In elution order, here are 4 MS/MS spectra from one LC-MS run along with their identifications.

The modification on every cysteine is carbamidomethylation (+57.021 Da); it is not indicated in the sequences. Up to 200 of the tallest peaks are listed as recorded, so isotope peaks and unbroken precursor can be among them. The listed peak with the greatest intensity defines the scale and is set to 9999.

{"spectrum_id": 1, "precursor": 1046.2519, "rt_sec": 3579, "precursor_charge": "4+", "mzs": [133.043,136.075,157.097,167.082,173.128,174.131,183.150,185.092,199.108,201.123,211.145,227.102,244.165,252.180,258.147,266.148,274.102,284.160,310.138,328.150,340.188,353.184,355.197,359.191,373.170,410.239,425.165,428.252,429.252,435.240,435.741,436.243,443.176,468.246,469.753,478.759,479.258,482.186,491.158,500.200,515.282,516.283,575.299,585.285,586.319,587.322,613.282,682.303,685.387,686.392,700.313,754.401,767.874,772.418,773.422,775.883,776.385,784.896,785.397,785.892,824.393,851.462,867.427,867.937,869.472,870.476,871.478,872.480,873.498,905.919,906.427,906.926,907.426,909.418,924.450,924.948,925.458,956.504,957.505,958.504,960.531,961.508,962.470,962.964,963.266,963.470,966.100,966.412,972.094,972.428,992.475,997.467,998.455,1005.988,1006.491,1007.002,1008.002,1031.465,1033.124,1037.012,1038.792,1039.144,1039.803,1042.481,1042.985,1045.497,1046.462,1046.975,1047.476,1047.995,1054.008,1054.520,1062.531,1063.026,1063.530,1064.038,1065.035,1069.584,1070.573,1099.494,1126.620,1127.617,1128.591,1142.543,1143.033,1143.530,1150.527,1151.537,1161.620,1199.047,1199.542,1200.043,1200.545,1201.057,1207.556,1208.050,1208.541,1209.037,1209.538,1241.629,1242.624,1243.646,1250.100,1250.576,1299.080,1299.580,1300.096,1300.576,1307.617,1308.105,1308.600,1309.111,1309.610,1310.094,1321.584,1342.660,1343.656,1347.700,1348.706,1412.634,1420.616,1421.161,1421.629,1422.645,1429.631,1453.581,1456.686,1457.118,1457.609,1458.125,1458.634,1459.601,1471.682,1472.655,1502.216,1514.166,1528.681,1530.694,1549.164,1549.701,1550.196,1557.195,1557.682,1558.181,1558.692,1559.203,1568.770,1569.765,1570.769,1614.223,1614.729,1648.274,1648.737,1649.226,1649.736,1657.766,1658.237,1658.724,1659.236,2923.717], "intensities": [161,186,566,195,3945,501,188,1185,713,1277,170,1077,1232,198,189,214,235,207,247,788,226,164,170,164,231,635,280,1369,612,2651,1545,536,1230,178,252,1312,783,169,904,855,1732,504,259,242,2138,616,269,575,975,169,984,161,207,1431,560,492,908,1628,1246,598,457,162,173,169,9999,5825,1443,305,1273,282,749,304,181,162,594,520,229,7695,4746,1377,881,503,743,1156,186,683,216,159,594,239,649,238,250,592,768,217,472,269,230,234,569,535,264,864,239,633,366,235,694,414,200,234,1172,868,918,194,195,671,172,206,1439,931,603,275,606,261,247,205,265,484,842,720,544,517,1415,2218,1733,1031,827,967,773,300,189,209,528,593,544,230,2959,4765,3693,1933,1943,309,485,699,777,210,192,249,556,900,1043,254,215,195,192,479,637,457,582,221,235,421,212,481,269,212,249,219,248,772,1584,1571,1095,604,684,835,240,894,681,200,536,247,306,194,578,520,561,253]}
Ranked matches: {"TVPIEQKHEVWGSNQNYICNTDPETDGLSPSVASPSPK": 0.99}
Identified fragments:
- Imm-C(cam), 133.043
- Imm-Y, 136.075
- y3-H2O++, 157.097
- int(SP-H2O), 167.082
- a2, 173.128
- a2 M+1, 174.131
- int(PI-CO), 183.150
- int(SP), 185.092
- int(PE-CO), 199.108
- b2, 201.123
- int(PI), 211.145
- int(PE), 227.102
- y2, 244.165
- y5++, 258.147
- int(PSV-H2O), 266.148
- int(TDG), 274.102
- int(PSV), 284.160
- int(PET-H2O), 310.138
- int(PET), 328.150
- int(PIE), 340.188
- int(GLSP), 355.197
- int(DGLS), 373.170
- y4-H2O, 410.239
- y4, 428.252
- y4 M+1, 429.252
- y9++, 435.240
- y9++ M+1, 435.741
- y9++ M+2, 436.243
- int(TDPE), 443.176
- int(PIEQ), 468.246
- y10-H2O++, 469.753
- y10++, 478.759
- y10++ M+1, 479.258
- int(CNTD), 491.158
- int(PETDG), 500.200
- y5, 515.282
- y5 M+1, 516.283
- y6, 586.319
- y6 M+1, 587.322
- int(PETDGL), 613.282
- y7, 685.387
- y7 M+1, 686.392
- y8-H2O, 754.401
- y8, 772.418
- y8 M+1, 773.422
- y16-H2O++, 775.883
- y16-NH3++, 776.385
- y16++, 784.896
- y16++ M+1, 785.397
- y16++ M+2, 785.892
- y9-H2O, 851.462
- b15++, 867.427
- y9, 869.472
- y9 M+1, 870.476
- y9 M+2, 871.478
- y9 M+3, 872.480
- b16++, 924.450
- b16++ M+1, 924.948
- b16++ M+2, 925.458
- y10, 956.504
- y10 M+1, 957.505
- y10 M+2, 958.504
- b17-NH3++, 997.467
- b17++, 1005.988
- b17++ M+1, 1006.491
- b18-NH3++, 1054.008
- b18++, 1062.531
- b18++ M+1, 1063.026
- b18++ M+2, 1063.530
- b18++ M+3, 1064.038
- y11, 1069.584
- y12, 1126.620
- y12 M+1, 1127.617
- b19++, 1142.543
- b10, 1161.620
- b32+++, 1199.542
- y13, 1241.629
- y13 M+1, 1242.624
- b21++, 1250.100
- b22-NH3++, 1299.080
- b22-NH3++ M+1, 1299.580
- b22++, 1307.617
- y14, 1342.660
- y14 M+1, 1343.656
- b11, 1347.700
- b11 M+1, 1348.706
- b26++, 1528.681
- b27++, 1557.195
- y16, 1568.770
- y16 M+1, 1569.765
- y16 M+2, 1570.769
- b29-H2O++, 1648.274
- b29-NH3++, 1648.737
- b29-NH3++ M+1, 1649.226
- b29-NH3++ M+2, 1649.736

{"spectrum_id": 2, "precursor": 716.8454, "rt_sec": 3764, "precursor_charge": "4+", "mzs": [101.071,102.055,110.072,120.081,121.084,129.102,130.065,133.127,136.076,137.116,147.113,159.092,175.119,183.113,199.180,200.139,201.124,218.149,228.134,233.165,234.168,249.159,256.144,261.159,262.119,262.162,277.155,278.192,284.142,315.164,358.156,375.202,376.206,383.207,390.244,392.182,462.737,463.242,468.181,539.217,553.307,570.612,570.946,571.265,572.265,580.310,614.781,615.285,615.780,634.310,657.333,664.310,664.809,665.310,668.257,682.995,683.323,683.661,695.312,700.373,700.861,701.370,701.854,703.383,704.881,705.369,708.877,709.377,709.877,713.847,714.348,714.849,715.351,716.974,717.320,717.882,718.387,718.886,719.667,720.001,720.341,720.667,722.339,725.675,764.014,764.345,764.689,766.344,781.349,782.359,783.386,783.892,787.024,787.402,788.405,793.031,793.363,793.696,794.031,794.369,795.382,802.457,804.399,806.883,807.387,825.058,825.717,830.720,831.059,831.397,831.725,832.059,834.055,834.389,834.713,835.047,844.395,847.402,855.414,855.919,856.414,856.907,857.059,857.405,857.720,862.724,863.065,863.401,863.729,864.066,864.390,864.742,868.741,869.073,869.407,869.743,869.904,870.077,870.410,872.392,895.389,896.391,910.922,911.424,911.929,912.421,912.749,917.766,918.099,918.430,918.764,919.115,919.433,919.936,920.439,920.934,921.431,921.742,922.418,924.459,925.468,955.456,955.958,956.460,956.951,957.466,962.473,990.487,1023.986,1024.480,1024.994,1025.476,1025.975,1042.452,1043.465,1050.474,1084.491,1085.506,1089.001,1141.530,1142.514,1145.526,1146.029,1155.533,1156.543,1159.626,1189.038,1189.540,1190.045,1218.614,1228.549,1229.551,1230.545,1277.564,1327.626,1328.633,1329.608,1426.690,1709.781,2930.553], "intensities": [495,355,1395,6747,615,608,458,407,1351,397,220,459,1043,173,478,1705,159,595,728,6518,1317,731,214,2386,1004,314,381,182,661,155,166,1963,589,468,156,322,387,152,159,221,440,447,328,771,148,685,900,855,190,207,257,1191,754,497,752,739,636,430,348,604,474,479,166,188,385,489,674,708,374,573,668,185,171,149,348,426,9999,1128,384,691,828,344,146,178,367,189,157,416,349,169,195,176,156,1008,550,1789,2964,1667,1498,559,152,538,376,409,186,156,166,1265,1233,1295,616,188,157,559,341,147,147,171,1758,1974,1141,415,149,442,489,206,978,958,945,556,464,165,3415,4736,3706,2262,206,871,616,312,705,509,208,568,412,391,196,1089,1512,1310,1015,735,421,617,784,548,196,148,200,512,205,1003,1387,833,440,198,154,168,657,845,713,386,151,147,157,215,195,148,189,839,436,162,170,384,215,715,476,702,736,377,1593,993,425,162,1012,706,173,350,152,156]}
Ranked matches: {"LFNISDQHAEPWVVSGCHSFYSKR": 0.99}
Identified fragments:
- Imm-Q, 101.071
- Imm-E, 102.055
- Imm-H, 110.072
- Imm-F, 120.081
- Imm-F M+1, 121.084
- Imm-Y, 136.076
- Imm-W, 159.092
- y1, 175.119
- int(IS-H2O), 183.113
- int(NI-CO), 200.139
- int(IS), 201.124
- int(NI), 228.134
- a2, 233.165
- a2 M+1, 234.168
- b2, 261.159
- int(FN), 262.119
- b2 M+1, 262.162
- y4++, 277.155
- int(NIS), 315.164
- b3, 375.202
- b3 M+1, 376.206
- int(PWV), 383.207
- y3, 390.244
- y7++, 462.737
- y7++ M+1, 463.242
- int(SDQH), 468.181
- y4, 553.307
- y14+++, 570.612
- y14+++ M+1, 570.946
- y9++, 571.265
- y10++, 614.781
- y10++ M+1, 615.285
- y11++, 664.310
- y11++ M+1, 664.809
- y11++ M+2, 665.310
- y17+++, 682.995
- y17+++ M+1, 683.323
- y17+++ M+2, 683.661
- y5, 700.373
- y12++, 713.847
- y12++ M+1, 714.348
- y12++ M+2, 714.849
- y12++ M+3, 715.351
- b19+++, 722.339
- y18+++, 725.675
- y19+++, 764.014
- y19+++ M+1, 764.345
- y6, 787.402
- y6 M+1, 788.405
- y20+++, 793.031
- y20+++ M+1, 793.363
- y20+++ M+2, 793.696
- y20+++ M+3, 794.031
- y13++, 806.883
- y13++ M+1, 807.387
- b21+++, 825.717
- y21+++, 830.720
- y21+++ M+1, 831.059
- y21+++ M+2, 831.397
- y21+++ M+3, 831.725
- y14++, 855.414
- y14++ M+1, 855.919
- y14++ M+2, 856.414
- y22+++, 868.741
- y22+++ M+1, 869.073
- y22+++ M+2, 869.407
- y22+++ M+3, 869.743
- y15-H2O++, 910.922
- y15-NH3++, 911.424
- y15-NH3++ M+1, 911.929
- y23+++, 917.766
- y23+++ M+1, 918.099
- y23+++ M+2, 918.430
- y23+++ M+3, 918.764
- y15++, 919.936
- y15++ M+1, 920.439
- y15++ M+2, 920.934
- y15++ M+3, 921.431
- y7, 924.459
- y7 M+1, 925.468
- b8, 955.456
- b8 M+1, 956.460
- b8 M+2, 957.466
- y17++, 1023.986
- y17++ M+1, 1024.480
- y8, 1084.491
- y9, 1141.530
- y19++, 1145.526
- y19++ M+1, 1146.029
- b10, 1155.533
- b10 M+1, 1156.543
- y20++, 1189.038
- y20++ M+1, 1189.540
- y20++ M+2, 1190.045
- y10, 1228.549
- y10 M+1, 1229.551
- y10 M+2, 1230.545
- y11, 1327.626
- y11 M+1, 1328.633
- y12, 1426.690

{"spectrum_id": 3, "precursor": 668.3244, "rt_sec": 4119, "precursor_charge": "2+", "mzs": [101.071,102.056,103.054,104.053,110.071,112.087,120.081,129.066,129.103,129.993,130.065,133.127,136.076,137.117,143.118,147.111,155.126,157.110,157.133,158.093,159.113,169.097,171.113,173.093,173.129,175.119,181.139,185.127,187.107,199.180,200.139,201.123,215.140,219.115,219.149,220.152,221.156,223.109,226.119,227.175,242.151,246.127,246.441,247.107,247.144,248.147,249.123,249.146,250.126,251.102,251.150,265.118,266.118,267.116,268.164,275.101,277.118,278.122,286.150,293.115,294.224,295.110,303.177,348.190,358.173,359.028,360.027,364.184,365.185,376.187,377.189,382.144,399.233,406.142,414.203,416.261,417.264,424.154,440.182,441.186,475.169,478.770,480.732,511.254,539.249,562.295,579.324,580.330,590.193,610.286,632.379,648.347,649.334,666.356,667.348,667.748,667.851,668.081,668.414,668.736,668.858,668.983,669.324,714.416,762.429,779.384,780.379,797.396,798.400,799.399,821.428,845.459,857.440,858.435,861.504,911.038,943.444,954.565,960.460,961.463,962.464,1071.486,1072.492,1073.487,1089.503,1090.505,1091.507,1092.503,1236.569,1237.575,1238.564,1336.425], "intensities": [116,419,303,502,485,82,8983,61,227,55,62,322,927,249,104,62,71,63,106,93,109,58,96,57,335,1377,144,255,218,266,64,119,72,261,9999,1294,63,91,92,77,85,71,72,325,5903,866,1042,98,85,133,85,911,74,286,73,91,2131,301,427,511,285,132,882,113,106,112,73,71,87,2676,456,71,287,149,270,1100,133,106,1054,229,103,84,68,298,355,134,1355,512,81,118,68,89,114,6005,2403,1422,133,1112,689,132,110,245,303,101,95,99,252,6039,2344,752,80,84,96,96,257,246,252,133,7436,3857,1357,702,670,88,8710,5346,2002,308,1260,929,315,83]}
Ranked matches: {"VFEYMSYLQR": 0.99}
Identified fragments:
- Imm-Q, 101.071
- Imm-E, 102.056
- Imm-M, 104.053
- Imm-R-NH3, 112.087
- Imm-F, 120.081
- Imm-Y, 136.076
- y1-NH3, 158.093
- y1, 175.119
- a2, 219.149
- a2 M+1, 220.152
- a2 M+2, 221.156
- int(SY-CO), 223.109
- int(LQ), 242.151
- b2, 247.144
- b2 M+1, 248.147
- int(FE-CO), 249.123
- int(FE-CO) M+1, 250.126
- int(SY), 251.102
- int(EY-CO), 265.118
- int(YM-CO), 267.116
- int(EY-H2O), 275.101
- int(FE), 277.118
- int(FE) M+1, 278.122
- y2-NH3, 286.150
- int(EY), 293.115
- int(YM), 295.110
- y2, 303.177
- a3, 348.190
- b3-H2O, 358.173
- int(SYL), 364.184
- b3, 376.187
- b3 M+1, 377.189
- int(YMS), 382.144
- y3-NH3, 399.233
- int(EYM-H2O), 406.142
- y3, 416.261
- y3 M+1, 417.264
- int(EYM), 424.154
- int(FEY), 440.182
- int(FEY) M+1, 441.186
- y7++, 480.732
- a4, 511.254
- b4, 539.249
- y4-NH3, 562.295
- y4, 579.324
- y4 M+1, 580.330
- y5-H2O, 648.347
- y5-NH3, 649.334
- y5, 666.356
- y6-H2O, 779.384
- y6, 797.396
- y6 M+1, 798.400
- y6 M+2, 799.399
- y7, 960.460
- y7 M+1, 961.463
- y7 M+2, 962.464
- y8-H2O, 1071.486
- y8-H2O M+1, 1072.492
- y8-H2O M+2, 1073.487
- y8, 1089.503
- y8 M+1, 1090.505
- y8 M+2, 1091.507
- y8 M+3, 1092.503
- y9, 1236.569
- y9 M+1, 1237.575

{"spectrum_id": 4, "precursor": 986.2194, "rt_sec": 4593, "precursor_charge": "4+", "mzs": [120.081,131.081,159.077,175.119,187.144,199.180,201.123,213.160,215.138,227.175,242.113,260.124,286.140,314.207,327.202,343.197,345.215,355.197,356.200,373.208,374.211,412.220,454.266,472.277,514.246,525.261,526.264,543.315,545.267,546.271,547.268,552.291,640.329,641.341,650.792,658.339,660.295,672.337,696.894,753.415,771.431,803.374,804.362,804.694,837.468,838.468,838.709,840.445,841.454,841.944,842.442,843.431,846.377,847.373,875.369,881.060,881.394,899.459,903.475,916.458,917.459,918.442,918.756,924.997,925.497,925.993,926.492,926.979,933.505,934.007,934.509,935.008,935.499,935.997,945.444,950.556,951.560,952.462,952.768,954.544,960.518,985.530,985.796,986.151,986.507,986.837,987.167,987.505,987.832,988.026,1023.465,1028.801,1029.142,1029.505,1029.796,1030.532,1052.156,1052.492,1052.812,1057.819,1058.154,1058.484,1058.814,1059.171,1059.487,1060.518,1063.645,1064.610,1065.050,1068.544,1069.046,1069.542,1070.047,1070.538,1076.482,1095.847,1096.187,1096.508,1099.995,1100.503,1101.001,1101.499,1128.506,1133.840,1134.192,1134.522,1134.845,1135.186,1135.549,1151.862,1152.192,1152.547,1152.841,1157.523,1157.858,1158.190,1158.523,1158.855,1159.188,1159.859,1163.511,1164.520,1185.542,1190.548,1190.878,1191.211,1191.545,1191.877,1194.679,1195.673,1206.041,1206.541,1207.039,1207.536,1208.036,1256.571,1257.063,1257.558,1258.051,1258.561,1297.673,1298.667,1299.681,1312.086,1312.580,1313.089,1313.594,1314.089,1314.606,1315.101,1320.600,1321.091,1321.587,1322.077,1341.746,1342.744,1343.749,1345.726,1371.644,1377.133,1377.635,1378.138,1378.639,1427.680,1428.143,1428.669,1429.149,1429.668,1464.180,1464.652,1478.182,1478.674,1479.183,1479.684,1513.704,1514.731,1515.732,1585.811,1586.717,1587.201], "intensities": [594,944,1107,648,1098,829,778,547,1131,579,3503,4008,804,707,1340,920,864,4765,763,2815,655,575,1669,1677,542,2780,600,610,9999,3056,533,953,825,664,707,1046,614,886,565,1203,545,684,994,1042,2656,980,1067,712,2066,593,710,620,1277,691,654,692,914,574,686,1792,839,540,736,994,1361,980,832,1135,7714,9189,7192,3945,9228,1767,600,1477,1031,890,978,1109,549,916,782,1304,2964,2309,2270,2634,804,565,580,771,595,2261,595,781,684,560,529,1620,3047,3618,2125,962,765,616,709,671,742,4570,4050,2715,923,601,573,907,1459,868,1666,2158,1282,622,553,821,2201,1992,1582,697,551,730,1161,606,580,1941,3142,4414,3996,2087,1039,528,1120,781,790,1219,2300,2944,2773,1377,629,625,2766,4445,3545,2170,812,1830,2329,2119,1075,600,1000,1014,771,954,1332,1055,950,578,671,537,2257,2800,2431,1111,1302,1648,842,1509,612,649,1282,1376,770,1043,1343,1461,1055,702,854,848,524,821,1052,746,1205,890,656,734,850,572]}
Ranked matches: {"SATIVADLSETTIQTPDGEERLGGEAHSMVWDPSGER": 0.99}
Identified fragments:
- a2, 131.081
- b2, 159.077
- y1, 175.119
- int(TI-CO), 187.144
- int(LS), 201.123
- int(IV), 213.160
- int(TI), 215.138
- b3-H2O, 242.113
- b3, 260.124
- int(VAD), 286.140
- int(TIV), 314.207
- int(TIQ), 343.197
- a4, 345.215
- b4-H2O, 355.197
- b4-H2O M+1, 356.200
- b4, 373.208
- b4 M+1, 374.211
- b5-H2O, 454.266
- b5, 472.277
- b6, 543.315
- y5, 545.267
- y5 M+1, 546.271
- b7-H2O, 640.329
- y11++, 650.792
- b7, 658.339
- y6, 660.295
- b8-H2O, 753.415
- b8, 771.431
- y22+++, 804.362
- y22+++ M+1, 804.694
- b9-H2O, 840.445
- y7, 846.377
- y8, 945.444
- y28+++, 1028.801
- y28+++ M+1, 1029.142
- y29+++, 1057.819
- y29+++ M+1, 1058.154
- y29+++ M+2, 1058.484
- y29+++ M+3, 1058.814
- y9, 1076.482
- y20++, 1099.995
- y20++ M+1, 1100.503
- y20++ M+2, 1101.001
- y20++ M+3, 1101.499
- y31+++, 1133.840
- y21++, 1157.523
- y10, 1163.511
- y10 M+1, 1164.520
- y33+++, 1190.548
- y33+++ M+1, 1190.878
- y33+++ M+2, 1191.211
- y33+++ M+3, 1191.545
- y22++, 1206.041
- y22++ M+1, 1206.541
- y22++ M+2, 1207.039
- y22++ M+3, 1207.536
- y23++, 1256.571
- y23++ M+1, 1257.063
- y23++ M+2, 1257.558
- y23++ M+3, 1258.051
- y24-NH3++, 1312.086
- y24-NH3++ M+1, 1312.580
- y24-NH3++ M+2, 1313.089
- y24-NH3++ M+3, 1313.594
- y24++, 1320.600
- y24++ M+1, 1321.091
- y24++ M+2, 1321.587
- y24++ M+3, 1322.077
- y25++, 1377.133
- y25++ M+1, 1377.635
- y25++ M+2, 1378.138
- y25++ M+3, 1378.639
- y27++, 1478.182
- y27++ M+1, 1478.674
- y27++ M+2, 1479.183
- y27++ M+3, 1479.684

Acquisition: The sample derives from Homo sapiens. Sample conditions: extract: whole proteome; method: triplex SILAC (light/medium/heavy), basic reversed-phase fractionation, Q Exactive; silac mix: light DMSO, medium lenalidomide 1 uM, heavy lenalidomide 10 uM; fraction: 02. The digestion used trypsin. These are HCD spectra.